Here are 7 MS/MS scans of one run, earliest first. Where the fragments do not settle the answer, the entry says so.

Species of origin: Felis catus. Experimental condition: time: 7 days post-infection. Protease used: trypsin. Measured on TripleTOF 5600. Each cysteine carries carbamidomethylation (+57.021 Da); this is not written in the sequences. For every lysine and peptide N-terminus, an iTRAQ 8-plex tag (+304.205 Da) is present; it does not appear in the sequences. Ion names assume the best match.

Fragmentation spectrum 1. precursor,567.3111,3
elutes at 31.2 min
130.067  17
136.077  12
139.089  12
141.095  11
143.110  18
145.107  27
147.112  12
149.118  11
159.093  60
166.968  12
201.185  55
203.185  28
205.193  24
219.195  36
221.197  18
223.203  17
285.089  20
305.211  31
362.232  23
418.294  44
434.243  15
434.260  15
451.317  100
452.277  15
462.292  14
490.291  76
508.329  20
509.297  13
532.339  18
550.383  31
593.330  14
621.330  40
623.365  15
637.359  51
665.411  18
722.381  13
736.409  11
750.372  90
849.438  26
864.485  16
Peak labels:
  159.093 imm(W)
  305.211 cleaved tag
  362.232 b1
  451.317 y1
  462.292 a2
  490.291 b2
  550.383 y2
  593.330 a3
  621.330 b3
  665.411 y3
  722.381 a4
  750.372 b4
  849.438 b5
Putative peptide: GQMEVWDVK (high, 99%)
Elemental formula: C62[13C]14H122N18[15N]2O21S; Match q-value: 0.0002; From protein: Eukaryotic translation initiation factor 2A (EIF2A, A0ABI7WQC4); Position in protein: 347-355; Order not shown by the fragments: none

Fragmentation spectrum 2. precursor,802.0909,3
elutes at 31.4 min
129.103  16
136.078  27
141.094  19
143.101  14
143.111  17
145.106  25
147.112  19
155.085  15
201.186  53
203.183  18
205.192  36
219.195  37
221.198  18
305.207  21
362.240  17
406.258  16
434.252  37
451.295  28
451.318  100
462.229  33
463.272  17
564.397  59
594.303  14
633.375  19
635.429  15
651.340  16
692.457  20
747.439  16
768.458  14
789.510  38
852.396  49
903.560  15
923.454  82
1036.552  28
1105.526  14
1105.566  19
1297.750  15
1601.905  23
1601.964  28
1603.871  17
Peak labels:
  362.240 b1
  451.318 y1
  564.397 y2
  635.429 y3
  651.340 b4
  692.457 y4
  789.510 y5
  903.560 y7
  923.454 b7
  1036.552 b8
  1105.566 b9-H2O
Putative peptide: GTMGSNALSFSSGGGPGAIK (high, 99%)
Elemental formula: C89[13C]14H170N28[15N]2O33S; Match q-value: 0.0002; From protein: Keratin, type II cytoskeletal 7 (KRT7, A0ABI8AL73); Position in protein: 435-454; Order not shown by the fragments: T2-G4, S5-A7, S9-G13

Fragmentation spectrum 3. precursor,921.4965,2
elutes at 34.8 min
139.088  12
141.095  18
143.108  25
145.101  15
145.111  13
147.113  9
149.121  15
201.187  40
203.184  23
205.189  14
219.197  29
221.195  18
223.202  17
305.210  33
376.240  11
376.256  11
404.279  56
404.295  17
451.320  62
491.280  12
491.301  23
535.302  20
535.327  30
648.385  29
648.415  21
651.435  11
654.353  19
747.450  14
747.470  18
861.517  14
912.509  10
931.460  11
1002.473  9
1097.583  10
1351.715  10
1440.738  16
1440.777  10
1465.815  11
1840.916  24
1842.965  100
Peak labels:
  451.320 y1
  491.301 b1
  654.353 b2
  931.460 b4
  1351.715 y9
Putative peptide: WYYNAAGFNK (fairly high, 90%)
Elemental formula: C74[13C]14H124N20[15N]2O21; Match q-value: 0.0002; From protein: Cytochrome b-c1 complex subunit 7 (UQCRB, A0ABI7YQP3); Position in protein: 20-29; Order not shown by the fragments: Y3-N4, A5-N9

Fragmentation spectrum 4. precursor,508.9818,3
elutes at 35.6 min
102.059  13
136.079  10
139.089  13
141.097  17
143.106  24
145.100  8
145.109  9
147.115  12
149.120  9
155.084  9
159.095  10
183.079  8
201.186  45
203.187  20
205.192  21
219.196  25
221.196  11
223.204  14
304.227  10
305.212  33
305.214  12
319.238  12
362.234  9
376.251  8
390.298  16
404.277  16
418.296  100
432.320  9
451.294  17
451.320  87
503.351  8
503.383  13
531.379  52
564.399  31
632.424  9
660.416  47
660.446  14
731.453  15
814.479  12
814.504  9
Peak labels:
  305.212 cleaved tag
  390.298 a1
  418.296 b1
  451.320 y1
  503.383 a2
  531.379 b2
  564.399 y2
  632.424 a3
  660.416 b3
  731.453 b4
  814.504 b5-H2O
Putative peptide: LLEATELK (high, 99%)
Elemental formula: C55[13C]14H121N15[15N]2O20; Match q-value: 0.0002; From protein: Spectrin alpha, non-erythrocytic 1 (SPTAN1, A0ABI8AFI9); Position in protein: 663-670; Order not shown by the fragments: T5-E6

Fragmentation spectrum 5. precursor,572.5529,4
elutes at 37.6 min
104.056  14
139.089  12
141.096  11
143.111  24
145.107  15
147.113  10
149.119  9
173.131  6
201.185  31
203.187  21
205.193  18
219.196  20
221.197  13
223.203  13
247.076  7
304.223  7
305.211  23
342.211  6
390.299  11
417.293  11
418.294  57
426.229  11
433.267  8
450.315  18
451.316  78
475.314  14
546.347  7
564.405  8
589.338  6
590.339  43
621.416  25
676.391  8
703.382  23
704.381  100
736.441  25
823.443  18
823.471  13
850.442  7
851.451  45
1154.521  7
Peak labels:
  104.056 imm(M)
  305.211 cleaved tag
  342.211 b3++
  433.267 b1
  546.347 b2
Putative peptide: QIHVIDMDTIDVSNLNR (low, 45%)

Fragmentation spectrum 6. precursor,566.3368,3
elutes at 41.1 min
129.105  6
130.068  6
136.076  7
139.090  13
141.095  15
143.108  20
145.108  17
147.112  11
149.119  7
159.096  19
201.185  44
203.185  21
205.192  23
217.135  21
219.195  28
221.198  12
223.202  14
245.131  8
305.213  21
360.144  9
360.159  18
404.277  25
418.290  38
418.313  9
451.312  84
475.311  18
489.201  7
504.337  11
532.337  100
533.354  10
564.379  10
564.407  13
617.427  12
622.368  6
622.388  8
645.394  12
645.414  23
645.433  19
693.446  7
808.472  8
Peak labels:
  305.213 cleaved tag
  418.290 b1
  451.312 y1
  489.201 internal PFDE
  504.337 a2
  532.337 b2
  564.407 y2
  617.427 a3
  645.433 b3
  693.446 y3
  808.472 y4
Putative peptide: INIPFDELK (high, 99%)
Elemental formula: C65[13C]14H129N17[15N]2O21; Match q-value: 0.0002; From protein: GDP-Man:Man(3)GlcNAc(2)-PP-Dol alpha-1,2-mannosyltransferase (ALG11, A0ABI8A4I6); Position in protein: 374-382; Order not shown by the fragments: P4-F5

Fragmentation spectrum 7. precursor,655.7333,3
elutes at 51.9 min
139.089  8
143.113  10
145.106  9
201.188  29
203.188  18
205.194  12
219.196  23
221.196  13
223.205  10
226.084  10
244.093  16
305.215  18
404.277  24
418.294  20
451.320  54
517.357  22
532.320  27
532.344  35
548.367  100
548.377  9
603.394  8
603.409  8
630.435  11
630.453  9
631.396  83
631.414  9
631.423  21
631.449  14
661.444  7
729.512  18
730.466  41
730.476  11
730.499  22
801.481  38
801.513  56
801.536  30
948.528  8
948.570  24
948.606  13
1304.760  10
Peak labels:
  305.215 cleaved tag
  418.294 b1
  451.320 y1
  532.344 b2
  548.367 y2
  603.409 a3
  631.414 b3
  661.444 y3
  730.476 b4
  801.513 b5
  948.570 b6
  1304.760 b9
Putative peptide: LNVVAFLNELPK (high, 99%)
Elemental formula: C78[13C]14H153N21[15N]2O23; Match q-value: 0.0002; From protein: Nuclear RNA export factor 1 (NXF1, A0ABI8A8Q9); Position in protein: 459-470; Order not shown by the fragments: L7-E9